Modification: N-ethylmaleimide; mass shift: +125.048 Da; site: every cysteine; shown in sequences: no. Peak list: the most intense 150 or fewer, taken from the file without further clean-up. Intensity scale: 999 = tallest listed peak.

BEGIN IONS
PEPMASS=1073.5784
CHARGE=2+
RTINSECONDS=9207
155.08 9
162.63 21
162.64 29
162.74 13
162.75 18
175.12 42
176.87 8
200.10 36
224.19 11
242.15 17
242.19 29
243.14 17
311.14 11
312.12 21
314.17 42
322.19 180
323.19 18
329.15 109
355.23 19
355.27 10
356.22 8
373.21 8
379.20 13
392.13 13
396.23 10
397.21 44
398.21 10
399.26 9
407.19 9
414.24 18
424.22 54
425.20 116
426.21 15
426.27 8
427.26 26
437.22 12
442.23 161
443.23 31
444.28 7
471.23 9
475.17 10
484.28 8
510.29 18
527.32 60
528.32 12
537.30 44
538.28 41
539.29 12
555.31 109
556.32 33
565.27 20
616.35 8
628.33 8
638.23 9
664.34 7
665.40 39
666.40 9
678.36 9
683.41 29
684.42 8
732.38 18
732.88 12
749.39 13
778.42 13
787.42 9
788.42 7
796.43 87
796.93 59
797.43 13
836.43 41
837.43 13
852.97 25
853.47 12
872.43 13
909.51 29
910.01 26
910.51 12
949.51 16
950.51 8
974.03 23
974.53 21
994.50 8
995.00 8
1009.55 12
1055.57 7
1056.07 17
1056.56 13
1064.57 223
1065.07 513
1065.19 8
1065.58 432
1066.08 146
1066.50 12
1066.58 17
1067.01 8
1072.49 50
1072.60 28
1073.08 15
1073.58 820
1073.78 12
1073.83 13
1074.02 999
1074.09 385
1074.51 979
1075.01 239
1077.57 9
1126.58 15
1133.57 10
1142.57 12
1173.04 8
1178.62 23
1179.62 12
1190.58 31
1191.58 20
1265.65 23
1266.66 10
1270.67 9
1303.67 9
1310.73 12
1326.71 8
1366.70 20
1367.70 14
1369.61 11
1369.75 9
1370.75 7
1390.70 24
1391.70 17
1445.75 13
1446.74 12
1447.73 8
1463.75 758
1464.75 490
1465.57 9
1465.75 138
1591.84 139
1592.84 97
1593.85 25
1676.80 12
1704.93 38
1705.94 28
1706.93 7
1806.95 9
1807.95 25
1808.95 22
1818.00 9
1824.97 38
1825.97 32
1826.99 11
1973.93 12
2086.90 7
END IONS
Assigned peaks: y1+ +R at 175.12; y2+ +F at 322.19; y3+ +D at 437.22; y4+ +Q at 565.27; y5+ +I at 678.36; y6+ +A at 749.39; y7+ +S at 836.43; y8+ +I at 949.51; y9+ +Q at 1077.57; y10+ +T at 1178.62; y11+ +S at 1265.65; y12+ +T at 1366.70; y13+ +P at 1463.75; y13++ at 732.38; y14+ +K at 1591.84; y14++ at 796.43; y15+ +L at 1704.93; y15++ at 852.97; y16+ +L at 1818.00; y16++ at 909.51; y17++ +E at 974.03; y18++ +A at 1009.55; b2+ +QA at 200.10; b3+ +E at 329.15; b4+ +L at 442.23; b5+ +L at 555.31; b6+ +K at 683.41; b12+ at 1310.73; b17+ at 1824.97; y13-H2O+ at 1445.75; y14-H2O++ at 787.42; b3-H2O+ at 311.14; b3-NH3+ at 312.12; b4-H2O+ at 424.22; b4-NH3+ at 425.20; b5-H2O+ at 537.30; b5-NH3+ at 538.28; b6-H2O+ at 665.40; b17-H2O+ at 1806.95; b17-NH3+ at 1807.95; a4+ at 414.24; a5+ at 527.32; precursor-H2O++ at 1064.57; precursor-NH3++ at 1065.07; precursor++ at 1073.58; QI internal at 242.15; LK internal at 242.19; EL internal at 243.14; AEL internal at 314.17; LLK internal at 355.27; ELL internal at 356.22; AELL internal at 427.26; PTSTQI internal at 628.33; y2+ 13C at 323.19; b4-NH3+ 13C at 426.21; b4+ 13C at 443.23; a5+ 13C at 528.32; b5-NH3+ 13C at 539.29; b5+ 13C at 556.32; b6-H2O+ 13C at 666.40; b6+ 13C at 684.42; y13++ 13C at 732.88; y14++ 13C at 796.93; y14++ 13C2 at 797.43; y7+ 13C at 837.43; y15++ 13C at 853.47; y16++ 13C at 910.01; y16++ 13C2 at 910.51; y8+ 13C at 950.51; y17++ 13C at 974.53; precursor-NH3++ 13C at 1065.58; precursor-NH3++ 13C2 at 1066.08; precursor-NH3++ 13C3 at 1066.58; y10+ 13C at 1179.62; y11+ 13C at 1266.66; y12+ 13C at 1367.70; y13-H2O+ 13C at 1446.74; y13-H2O+ 13C2 at 1447.73; y13+ 13C at 1464.75; y13+ 13C2 at 1465.75; y14+ 13C at 1592.84; y14+ 13C2 at 1593.85; y15+ 13C at 1705.94; b17-NH3+ 13C at 1808.95; b17+ 13C at 1825.97; b17+ 13C2 at 1826.99
Matches:
1. QAELLKPTSTQISAIQDFR [0.99]
Formula: C94H156N26O31; Error: -0.3 ppm; Bond coverage: 18 of 18; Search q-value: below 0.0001; Protein match: Adenylyl cyclase-associated protein (capt, Q9VPX6); Protein positions: 419-437; Organism: Drosophila melanogaster; Neutral mass: 2145.142 Da; Residues the ladder does not order: none

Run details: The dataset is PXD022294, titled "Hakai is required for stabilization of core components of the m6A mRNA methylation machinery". Organism(s): Drosophila melanogaster. Sample details: strain: S2R+; material: cells; genotype: control knockdown (lacZ dsRNA). Digested with trypsin. Acquired on Q Exactive Plus with HCD.